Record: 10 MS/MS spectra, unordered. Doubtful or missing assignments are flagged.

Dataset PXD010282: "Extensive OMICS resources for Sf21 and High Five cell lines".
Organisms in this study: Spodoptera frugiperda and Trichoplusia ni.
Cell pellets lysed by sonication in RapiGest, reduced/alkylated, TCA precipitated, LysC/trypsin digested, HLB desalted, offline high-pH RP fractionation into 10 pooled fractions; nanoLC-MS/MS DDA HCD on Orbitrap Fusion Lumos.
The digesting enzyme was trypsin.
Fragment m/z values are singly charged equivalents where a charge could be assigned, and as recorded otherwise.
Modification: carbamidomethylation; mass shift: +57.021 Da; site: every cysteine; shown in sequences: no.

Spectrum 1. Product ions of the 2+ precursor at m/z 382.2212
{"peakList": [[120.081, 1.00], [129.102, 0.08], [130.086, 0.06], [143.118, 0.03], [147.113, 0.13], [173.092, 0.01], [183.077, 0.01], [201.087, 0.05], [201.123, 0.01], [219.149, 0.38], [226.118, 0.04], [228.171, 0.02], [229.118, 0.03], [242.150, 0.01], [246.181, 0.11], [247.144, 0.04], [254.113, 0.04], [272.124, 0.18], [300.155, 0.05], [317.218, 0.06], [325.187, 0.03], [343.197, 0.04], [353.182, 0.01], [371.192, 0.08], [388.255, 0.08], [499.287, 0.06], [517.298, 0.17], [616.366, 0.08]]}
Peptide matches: {"FVEAAVK": 0.95}
Assigned peaks:
y1 +K: 147.113
y2 +V: 246.181
y3 +A: 317.218
y4 +A: 388.255
y5 +E: 517.298
y6 +V: 616.366
b2 +FV: 247.144
y1-H2O: 129.102
y1-NH3: 130.086
y2-H2O: 228.171
y5-H2O: 499.287
a2: 219.149
internal EA-CO: 173.092
internal EA-H2O: 183.077
internal EA: 201.087
internal VE-CO: 201.123
internal VE: 229.118
internal AAV: 242.150
internal EAA-H2O: 254.113
internal EAA: 272.124
internal VEA: 300.155
internal VEAA: 371.192
immonium F: 120.081

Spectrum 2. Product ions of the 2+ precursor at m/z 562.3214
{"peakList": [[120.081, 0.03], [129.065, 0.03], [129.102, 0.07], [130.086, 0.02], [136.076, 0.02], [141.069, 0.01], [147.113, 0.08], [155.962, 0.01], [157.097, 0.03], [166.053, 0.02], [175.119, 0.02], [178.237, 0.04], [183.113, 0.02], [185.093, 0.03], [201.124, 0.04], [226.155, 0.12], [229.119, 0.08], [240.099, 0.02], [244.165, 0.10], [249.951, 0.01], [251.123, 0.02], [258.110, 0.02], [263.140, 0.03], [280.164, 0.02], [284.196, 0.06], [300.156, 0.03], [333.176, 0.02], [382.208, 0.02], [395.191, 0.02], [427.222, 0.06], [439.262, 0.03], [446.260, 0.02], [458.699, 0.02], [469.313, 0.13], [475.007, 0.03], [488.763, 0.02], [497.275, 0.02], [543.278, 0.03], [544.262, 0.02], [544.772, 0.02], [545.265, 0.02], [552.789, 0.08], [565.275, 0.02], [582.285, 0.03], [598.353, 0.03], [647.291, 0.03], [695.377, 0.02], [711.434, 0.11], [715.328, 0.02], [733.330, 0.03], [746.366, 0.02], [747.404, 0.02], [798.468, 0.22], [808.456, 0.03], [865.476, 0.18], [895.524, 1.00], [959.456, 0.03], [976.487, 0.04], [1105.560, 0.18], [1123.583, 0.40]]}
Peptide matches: {"VEPTPKVEPK": 0.60}
Assigned peaks:
y1 +K: 147.113
y2 +P: 244.165
y7: 798.468
y8 +P: 895.524
b2 +VE: 229.119
b4 +PT: 427.222
y1-H2O: 129.102
y1-NH3: 130.086
y2-H2O: 226.155
y8-H2O²⁺: 439.262
a2: 201.124

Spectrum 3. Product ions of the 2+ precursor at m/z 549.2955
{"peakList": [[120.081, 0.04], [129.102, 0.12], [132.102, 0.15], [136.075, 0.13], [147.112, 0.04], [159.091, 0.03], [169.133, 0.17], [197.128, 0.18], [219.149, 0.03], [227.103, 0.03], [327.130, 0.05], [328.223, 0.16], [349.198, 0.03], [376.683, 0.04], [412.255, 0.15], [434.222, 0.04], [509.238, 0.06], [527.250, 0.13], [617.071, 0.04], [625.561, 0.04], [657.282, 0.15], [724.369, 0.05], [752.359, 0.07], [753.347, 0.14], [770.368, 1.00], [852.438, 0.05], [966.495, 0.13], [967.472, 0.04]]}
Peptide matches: {"DKPNDSLPVL": 0.75}
Assigned peaks:
y1 +L: 132.102
y3 +PV: 328.223
b6: 657.282
b7 +L: 770.368
b8²⁺ +P: 434.222
b9 +V: 966.495
b2-NH3: 227.103
b7-H2O: 752.359
b7-NH3: 753.347
b7-H2O²⁺: 376.683
internal PV-CO: 169.133
internal PV: 197.128
internal PND: 327.130
internal PNDSL: 527.250

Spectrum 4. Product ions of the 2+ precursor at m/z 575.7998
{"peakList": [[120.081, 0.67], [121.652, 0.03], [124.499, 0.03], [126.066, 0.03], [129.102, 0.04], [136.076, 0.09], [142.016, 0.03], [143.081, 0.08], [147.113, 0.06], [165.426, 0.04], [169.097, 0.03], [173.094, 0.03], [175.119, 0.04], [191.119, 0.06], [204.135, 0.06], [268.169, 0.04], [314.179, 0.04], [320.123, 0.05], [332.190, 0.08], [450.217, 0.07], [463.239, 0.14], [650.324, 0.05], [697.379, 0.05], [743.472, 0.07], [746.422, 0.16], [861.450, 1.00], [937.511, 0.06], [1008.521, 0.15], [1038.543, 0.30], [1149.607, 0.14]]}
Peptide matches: no peptide assigned

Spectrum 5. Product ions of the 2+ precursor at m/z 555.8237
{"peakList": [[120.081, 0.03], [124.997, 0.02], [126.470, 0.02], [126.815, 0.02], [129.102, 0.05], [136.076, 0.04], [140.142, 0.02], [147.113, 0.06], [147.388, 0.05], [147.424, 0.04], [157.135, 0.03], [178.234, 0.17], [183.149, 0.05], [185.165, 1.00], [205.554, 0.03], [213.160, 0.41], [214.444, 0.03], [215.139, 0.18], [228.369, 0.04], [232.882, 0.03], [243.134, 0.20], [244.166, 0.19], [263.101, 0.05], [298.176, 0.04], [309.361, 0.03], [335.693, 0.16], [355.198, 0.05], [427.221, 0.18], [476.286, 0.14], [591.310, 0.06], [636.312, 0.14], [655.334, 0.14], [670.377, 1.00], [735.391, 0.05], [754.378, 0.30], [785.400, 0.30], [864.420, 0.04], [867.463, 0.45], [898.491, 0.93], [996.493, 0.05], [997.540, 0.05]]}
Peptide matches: not identified

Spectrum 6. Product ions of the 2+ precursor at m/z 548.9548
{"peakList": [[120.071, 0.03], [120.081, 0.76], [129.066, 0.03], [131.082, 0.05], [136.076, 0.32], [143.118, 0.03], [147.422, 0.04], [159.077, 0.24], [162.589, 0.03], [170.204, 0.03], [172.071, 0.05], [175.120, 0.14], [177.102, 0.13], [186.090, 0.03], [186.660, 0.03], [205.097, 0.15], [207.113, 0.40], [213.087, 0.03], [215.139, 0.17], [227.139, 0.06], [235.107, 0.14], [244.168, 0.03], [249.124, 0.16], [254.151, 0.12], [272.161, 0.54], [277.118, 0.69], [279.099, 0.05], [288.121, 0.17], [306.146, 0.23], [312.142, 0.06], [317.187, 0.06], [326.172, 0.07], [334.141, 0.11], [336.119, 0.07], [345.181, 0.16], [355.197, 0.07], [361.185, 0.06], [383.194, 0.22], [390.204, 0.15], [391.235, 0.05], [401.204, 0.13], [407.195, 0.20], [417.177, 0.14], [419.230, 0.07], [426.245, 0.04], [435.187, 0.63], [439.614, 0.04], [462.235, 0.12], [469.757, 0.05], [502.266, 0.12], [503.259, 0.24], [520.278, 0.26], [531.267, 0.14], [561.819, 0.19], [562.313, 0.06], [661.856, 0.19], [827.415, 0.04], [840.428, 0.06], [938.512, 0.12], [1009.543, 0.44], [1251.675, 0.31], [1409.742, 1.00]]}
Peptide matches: no confident match

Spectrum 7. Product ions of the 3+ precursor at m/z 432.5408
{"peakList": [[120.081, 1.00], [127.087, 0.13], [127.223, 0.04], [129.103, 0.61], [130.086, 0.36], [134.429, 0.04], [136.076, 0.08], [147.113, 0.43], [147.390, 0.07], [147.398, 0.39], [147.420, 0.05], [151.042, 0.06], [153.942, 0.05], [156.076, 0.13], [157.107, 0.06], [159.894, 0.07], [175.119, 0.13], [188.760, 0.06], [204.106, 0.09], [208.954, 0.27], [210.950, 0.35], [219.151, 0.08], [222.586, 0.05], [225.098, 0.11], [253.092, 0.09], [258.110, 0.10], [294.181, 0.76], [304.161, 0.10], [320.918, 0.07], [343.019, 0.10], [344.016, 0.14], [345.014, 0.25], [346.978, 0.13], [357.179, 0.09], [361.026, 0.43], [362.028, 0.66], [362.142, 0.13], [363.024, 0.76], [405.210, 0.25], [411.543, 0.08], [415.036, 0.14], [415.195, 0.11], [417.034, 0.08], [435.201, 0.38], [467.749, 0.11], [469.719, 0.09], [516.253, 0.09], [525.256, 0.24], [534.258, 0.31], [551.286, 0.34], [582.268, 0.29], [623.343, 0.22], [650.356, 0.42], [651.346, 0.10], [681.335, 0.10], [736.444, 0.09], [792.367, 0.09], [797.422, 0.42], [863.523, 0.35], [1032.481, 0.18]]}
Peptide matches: unassigned

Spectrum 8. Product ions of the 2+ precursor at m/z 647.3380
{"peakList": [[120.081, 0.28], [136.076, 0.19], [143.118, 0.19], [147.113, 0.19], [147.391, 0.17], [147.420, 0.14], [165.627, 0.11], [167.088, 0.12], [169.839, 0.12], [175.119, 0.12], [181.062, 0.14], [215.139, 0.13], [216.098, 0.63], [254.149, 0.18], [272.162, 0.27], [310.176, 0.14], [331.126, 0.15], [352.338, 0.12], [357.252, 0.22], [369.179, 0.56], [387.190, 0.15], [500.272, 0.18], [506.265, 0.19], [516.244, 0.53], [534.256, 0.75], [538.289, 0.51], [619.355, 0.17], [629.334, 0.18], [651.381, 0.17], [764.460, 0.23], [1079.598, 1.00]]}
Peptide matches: no peptide assigned

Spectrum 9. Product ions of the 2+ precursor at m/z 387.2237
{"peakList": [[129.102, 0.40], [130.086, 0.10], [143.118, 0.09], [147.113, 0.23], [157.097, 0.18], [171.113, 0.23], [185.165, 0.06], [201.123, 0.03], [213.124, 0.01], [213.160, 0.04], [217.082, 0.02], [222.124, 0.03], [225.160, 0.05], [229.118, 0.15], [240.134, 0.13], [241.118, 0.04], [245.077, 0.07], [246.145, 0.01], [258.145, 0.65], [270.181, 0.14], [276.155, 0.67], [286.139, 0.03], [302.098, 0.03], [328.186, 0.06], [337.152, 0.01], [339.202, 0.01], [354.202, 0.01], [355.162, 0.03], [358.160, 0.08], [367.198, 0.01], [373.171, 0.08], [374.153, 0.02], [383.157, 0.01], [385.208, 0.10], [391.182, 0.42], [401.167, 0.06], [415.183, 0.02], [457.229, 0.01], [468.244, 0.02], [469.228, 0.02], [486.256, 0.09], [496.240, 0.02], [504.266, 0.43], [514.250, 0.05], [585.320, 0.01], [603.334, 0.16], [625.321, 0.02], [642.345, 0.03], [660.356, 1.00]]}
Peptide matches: {"IGVLDEK": 0.95}
Assigned peaks:
y1 +K: 147.113
y2 +E: 276.155
y3 +D: 391.182
y4 +L: 504.266
y5 +V: 603.334
y6 +G: 660.356
b2 +IG: 171.113
b3 +V: 270.181
y1-H2O: 129.102
y1-NH3: 130.086
y2-H2O: 258.145
y3-H2O: 373.171
y3-NH3: 374.153
y4-H2O: 486.256
y5-H2O: 585.320
y6-H2O: 642.345
a2: 143.118
internal GV: 157.097
internal VL-CO: 185.165
internal LD-CO: 201.123
internal VL: 213.160
internal DE-CO: 217.082
internal LD: 229.118
internal DE: 245.077
internal VLD: 328.186
internal LDE: 358.160
internal GVLD: 385.208
internal VLDE: 457.229

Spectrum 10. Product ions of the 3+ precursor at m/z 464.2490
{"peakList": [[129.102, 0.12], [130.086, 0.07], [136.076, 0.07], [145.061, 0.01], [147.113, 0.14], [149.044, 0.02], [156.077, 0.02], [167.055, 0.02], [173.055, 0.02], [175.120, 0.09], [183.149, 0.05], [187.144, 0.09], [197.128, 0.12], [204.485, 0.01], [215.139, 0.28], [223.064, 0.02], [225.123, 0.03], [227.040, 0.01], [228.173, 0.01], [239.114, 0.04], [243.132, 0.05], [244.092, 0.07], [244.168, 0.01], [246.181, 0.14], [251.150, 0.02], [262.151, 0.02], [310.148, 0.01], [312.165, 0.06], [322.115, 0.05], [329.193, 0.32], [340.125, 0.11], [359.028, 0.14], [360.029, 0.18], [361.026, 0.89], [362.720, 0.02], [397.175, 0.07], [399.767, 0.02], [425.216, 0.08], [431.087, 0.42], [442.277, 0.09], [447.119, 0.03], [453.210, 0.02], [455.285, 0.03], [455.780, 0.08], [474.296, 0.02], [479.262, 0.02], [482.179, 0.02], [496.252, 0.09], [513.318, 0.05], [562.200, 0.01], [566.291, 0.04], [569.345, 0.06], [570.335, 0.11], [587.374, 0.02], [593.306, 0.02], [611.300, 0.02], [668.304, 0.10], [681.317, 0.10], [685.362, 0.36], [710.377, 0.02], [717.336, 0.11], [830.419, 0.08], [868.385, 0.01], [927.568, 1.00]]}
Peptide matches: not identified